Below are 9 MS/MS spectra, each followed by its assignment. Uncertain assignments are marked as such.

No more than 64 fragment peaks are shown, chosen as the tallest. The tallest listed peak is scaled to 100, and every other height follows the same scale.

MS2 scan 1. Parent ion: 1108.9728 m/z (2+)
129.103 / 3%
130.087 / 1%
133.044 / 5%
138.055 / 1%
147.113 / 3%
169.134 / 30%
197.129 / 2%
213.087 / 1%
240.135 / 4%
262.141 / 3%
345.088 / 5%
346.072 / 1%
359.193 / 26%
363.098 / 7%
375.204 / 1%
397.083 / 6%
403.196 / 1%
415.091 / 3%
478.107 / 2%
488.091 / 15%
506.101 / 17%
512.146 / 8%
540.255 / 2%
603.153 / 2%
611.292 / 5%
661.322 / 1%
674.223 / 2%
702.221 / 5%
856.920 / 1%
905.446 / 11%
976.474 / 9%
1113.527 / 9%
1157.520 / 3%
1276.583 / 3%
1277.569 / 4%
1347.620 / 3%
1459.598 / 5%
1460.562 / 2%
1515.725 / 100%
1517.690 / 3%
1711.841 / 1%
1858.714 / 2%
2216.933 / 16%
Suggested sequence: C[+39.9949]DSC[+57.0215]PVPAAYHAFPSSQPDK [likely, 70%] / something unlisted [unlikely, 30%]
Labelled peaks: 129.103: y1-H2O | 130.087: y1-NH3 | 133.044: Imm-C(cam) | 147.113: y1 | 169.134: internal PV-CO | 197.129: internal PV | 213.087: internal PD | 240.135: internal PAA | 262.141: y2 | 345.088: internal DSC[+57.0215]-H2O | 346.072: b3 | 359.193: y3 | 363.098: internal DSC[+57.0215] | 403.196: internal PAAY | 478.107: a4 | 488.091: b4-H2O | 506.101: b4 | 540.255: internal PAAYH | 603.153: b5 | 611.292: internal PAAYHA | 661.322: y6 | 702.221: b6 | 905.446: y8 | 976.474: y9 | 1113.527: y10 | 1276.583: y11 | 1347.620: y12 | 1459.598: b13 | 1515.725: y14 | 1711.841: y16 | 2216.933: precursor

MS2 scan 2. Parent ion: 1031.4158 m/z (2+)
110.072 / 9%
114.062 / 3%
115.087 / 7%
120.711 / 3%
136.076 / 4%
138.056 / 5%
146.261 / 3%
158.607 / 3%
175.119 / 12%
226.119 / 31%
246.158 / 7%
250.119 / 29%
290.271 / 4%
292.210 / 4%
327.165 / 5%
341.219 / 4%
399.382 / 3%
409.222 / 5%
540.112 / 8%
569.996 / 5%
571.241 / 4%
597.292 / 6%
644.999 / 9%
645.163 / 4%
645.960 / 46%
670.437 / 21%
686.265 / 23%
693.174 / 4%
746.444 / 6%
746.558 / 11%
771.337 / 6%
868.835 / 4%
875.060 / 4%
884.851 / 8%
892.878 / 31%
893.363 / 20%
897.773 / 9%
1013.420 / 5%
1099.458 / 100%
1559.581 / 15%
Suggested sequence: NYPQTEDDPC[+57.0215]AC[+71.0371]STYAR [likely, 75%] / something unlisted [unlikely, 25%]
Labelled peaks: 136.076: Imm-Y | 175.119: y1 | 226.119: internal PQ | 246.158: y2 | 250.119: a2 | 327.165: internal PQT | 409.222: y3 | 597.292: y5 | 686.265: internal PQTEDD | 771.337: y6 | 892.878: y15++ | 1099.458: y9 | 1559.581: y13

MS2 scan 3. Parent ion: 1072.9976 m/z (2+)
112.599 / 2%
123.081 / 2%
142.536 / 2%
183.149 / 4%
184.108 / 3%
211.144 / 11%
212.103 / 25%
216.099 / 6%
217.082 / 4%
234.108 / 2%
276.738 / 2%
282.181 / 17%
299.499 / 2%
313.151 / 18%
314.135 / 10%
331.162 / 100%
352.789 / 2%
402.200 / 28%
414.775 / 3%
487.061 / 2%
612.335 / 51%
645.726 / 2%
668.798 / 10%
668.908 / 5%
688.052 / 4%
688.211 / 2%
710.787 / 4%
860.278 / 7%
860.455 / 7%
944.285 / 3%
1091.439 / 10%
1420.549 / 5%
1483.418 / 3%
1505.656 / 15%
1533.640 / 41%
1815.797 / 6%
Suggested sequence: RGSSEC[+57.0215]GIEDGGSAGIPLAPNT [probable, 90%]
Mass error: +0.1 ppm
Taxon: Trypanosoma brucei
Labelled peaks: 183.149: internal IP-CO | 184.108: internal PN-CO | 211.144: internal IP | 212.103: internal PN | 216.099: y2-H2O | 217.082: y2-NH3 | 234.108: y2 | 282.181: internal PLA | 313.151: y3-H2O | 314.135: y3-NH3 | 331.162: y3 | 402.200: y4 | 612.335: y6 | 710.787: b15++ | 1091.439: b10 | 1420.549: b15 | 1505.656: a16 | 1533.640: b16

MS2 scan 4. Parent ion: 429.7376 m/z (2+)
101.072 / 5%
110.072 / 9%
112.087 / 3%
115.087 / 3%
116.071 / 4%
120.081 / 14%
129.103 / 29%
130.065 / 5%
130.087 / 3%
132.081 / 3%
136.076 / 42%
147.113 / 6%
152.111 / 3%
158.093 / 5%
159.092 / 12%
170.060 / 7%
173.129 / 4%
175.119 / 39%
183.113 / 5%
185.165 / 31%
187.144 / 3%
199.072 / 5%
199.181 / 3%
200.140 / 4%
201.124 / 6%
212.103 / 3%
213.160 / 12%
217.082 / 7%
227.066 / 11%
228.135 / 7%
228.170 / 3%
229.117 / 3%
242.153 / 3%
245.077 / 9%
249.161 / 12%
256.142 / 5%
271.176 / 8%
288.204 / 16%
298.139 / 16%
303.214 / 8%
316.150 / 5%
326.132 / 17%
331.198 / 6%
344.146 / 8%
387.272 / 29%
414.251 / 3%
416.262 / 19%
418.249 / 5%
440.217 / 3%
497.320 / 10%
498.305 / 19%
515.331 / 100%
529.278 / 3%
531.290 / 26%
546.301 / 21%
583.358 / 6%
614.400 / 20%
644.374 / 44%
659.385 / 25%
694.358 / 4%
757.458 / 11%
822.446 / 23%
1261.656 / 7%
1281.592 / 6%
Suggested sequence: [+27.9949]-DTVQVLR [likely, 75%] / DT[+27.9949]VQVLR [unlikely, 15%]
Taxon: Trypanosoma brucei
Labelled peaks for the first candidate: 101.072: Imm-Q | 112.087: Imm-R-NH3 | 158.093: y1-NH3 | 175.119: y1 | 217.082: a2 | 227.066: b2-H2O | 245.077: b2 | 271.176: y2-NH3 | 288.204: y2 | 316.150: a3 | 326.132: b3-H2O | 344.146: b3 | 387.272: y3 | 497.320: y4-H2O | 498.305: y4-NH3 | 515.331: y4 | 614.400: y5

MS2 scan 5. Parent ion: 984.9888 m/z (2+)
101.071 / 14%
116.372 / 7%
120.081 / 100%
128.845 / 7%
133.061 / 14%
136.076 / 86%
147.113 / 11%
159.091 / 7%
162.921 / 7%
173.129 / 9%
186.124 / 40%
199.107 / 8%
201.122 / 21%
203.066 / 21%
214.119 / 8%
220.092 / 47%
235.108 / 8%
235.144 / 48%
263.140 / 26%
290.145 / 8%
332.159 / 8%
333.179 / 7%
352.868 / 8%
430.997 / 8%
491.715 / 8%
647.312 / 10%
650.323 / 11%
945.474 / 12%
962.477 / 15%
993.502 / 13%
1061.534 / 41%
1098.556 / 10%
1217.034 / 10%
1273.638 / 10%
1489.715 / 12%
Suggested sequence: YVSFLSAGHVPTTEFLSN [probable, 90%]
Mass error: +0.1 ppm
Taxon: Trypanosoma brucei
Labelled peaks: 120.081: Imm-F | 133.061: y1 | 136.076: Imm-Y | 173.129: internal LS-CO | 199.107: internal PT | 201.122: internal LS | 203.066: y2-NH3 | 220.092: y2 | 235.108: internal SF | 235.144: a2 | 263.140: b2 | 332.159: b3-H2O | 333.179: y3 | 962.477: b9 | 1061.534: b10 | 1489.715: b14

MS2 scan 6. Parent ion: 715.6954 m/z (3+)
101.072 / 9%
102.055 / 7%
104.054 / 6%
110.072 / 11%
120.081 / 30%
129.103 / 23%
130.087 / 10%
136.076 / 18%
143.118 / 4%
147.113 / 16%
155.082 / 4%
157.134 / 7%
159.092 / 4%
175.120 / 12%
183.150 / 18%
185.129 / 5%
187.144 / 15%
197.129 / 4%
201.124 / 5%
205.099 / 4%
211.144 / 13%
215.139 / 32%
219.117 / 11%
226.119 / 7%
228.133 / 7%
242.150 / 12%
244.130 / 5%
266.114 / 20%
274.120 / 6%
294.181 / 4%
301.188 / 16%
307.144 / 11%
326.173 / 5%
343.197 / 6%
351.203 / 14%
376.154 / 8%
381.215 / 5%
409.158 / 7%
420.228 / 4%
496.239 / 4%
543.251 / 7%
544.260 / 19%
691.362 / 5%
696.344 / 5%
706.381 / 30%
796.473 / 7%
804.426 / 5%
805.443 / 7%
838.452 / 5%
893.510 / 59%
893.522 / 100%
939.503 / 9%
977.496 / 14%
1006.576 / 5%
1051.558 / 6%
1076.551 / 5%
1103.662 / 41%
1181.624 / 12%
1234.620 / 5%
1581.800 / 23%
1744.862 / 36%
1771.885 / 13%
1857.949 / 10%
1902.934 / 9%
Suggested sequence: AGIMSEIAHSAVGDVPIDSFK as its M+1 isotope [confident, 99%]
Taxon: Trypanosoma brucei
Labelled peaks: 101.072: a2 | 102.055: Imm-E | 104.054: Imm-M | 110.072: Imm-H | 120.081: Imm-F | 129.103: y1-H2O | 130.087: y1-NH3 | 147.113: y1 | 228.133: internal AVG | 242.150: b3 | 294.181: y2 | 326.173: internal PID | 381.215: y3 | 496.239: y4 | 706.381: y6 | 805.443: y7 | 977.496: y9 | 1076.551: y10 | 1234.620: y12 | 1771.885: y17 | 1902.934: y18

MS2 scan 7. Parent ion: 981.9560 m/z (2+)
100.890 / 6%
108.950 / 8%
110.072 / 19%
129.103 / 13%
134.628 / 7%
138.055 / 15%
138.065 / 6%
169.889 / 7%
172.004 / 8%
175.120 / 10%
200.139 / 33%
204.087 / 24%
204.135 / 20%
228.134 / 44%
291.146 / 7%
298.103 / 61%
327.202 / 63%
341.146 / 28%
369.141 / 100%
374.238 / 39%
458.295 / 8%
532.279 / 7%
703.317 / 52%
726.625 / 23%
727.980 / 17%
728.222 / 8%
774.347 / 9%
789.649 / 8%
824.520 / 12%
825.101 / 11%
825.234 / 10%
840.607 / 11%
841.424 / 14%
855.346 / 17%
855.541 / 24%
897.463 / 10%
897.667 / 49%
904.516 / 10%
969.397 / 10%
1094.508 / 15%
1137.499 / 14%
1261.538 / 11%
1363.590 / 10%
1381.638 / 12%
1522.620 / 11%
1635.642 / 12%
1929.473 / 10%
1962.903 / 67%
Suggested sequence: NLVIC[+57.0215]TGTEAEAPGNEMR as its M+1 isotope [probable, 90%]
Taxon: Trypanosoma brucei
Labelled peaks: 175.120: y1 | 200.139: a2 | 228.134: b2 | 327.202: b3 | 703.317: y6 | 774.347: y7 | 841.424: b8-H2O | 1261.538: y12 | 1522.620: y14

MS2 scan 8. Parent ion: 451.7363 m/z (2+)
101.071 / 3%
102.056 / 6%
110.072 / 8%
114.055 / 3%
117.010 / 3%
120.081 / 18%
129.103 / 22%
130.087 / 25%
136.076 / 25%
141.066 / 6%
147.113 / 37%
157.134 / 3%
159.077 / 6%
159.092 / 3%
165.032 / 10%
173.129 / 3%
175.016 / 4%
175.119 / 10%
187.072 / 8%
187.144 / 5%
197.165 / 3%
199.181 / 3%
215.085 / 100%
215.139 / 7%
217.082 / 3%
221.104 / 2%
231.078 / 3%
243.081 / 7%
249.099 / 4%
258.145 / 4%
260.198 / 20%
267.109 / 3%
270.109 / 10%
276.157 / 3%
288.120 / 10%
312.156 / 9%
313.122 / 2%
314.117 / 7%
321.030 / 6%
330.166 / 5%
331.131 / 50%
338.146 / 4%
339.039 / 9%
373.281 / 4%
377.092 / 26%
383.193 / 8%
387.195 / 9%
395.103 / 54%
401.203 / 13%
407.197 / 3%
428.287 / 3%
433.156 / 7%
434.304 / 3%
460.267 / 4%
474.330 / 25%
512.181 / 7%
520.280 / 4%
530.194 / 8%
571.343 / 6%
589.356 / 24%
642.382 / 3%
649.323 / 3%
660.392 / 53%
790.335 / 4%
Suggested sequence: C[+39.9949]VADTLIK [likely, 75%] / something unlisted [unlikely, 25%]
Labelled peaks: 129.103: y1-H2O | 130.087: y1-NH3 | 147.113: y1 | 159.077: internal AD-CO | 187.072: internal AD | 187.144: internal TL-CO | 215.085: a2 | 215.139: internal TL | 217.082: internal DT | 243.081: b2 | 260.198: y2 | 270.109: internal ADT-H2O | 288.120: internal ADT | 312.156: internal DTL-H2O | 314.117: b3 | 330.166: internal DTL | 373.281: y3 | 401.203: internal ADTL | 474.330: y4 | 512.181: b5-H2O | 530.194: b5 | 571.343: y5-H2O | 589.356: y5 | 642.382: y6-H2O | 660.392: y6

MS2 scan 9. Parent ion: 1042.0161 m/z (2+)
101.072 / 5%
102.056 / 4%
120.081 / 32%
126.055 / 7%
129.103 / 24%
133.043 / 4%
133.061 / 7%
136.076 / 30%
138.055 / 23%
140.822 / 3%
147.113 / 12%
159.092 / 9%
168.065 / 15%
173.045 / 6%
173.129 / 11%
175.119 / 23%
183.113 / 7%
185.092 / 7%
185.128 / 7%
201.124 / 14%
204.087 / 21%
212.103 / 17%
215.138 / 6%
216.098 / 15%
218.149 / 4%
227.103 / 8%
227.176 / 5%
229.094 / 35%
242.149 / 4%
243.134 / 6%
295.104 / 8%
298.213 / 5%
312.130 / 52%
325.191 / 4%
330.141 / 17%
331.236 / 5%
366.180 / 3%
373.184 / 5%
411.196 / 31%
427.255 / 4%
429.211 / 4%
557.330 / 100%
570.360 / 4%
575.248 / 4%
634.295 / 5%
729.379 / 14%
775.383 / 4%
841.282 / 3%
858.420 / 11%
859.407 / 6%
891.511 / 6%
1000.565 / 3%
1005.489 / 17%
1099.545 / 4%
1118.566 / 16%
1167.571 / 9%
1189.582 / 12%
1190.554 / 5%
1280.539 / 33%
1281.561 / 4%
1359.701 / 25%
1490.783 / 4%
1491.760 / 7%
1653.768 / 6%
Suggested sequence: NNTVYMGLALFEGDPELAK as its M+1 isotope [confident, 99%]
Taxon: Trypanosoma brucei
Labelled peaks: 102.056: Imm-E | 120.081: Imm-F | 129.103: y1-H2O | 136.076: Imm-Y | 147.113: y1 | 185.128: internal LA | 201.124: y2-NH3 | 215.138: internal EL-CO | 216.098: internal NT | 218.149: y2 | 227.103: internal PE | 229.094: b2 | 242.149: internal GLA | 243.134: internal EL | 298.213: internal LAL | 312.130: b3-H2O | 330.141: b3 | 331.236: y3 | 411.196: b4-H2O | 429.211: b4 | 557.330: y5 | 575.248: b5-NH3 | 729.379: y7 | 858.420: y8 | 1005.489: y9 | 1118.566: y10 | 1359.701: y13 | 1490.783: y14

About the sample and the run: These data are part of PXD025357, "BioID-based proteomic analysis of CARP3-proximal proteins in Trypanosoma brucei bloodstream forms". Biological source: Trypanosoma brucei. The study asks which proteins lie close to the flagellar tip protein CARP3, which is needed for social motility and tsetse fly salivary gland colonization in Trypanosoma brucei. The protease here was trypsin. Data were collected on Q Exactive. Peaks come from MaxQuant's processed lists, in which most multiply charged fragments are given as 1+.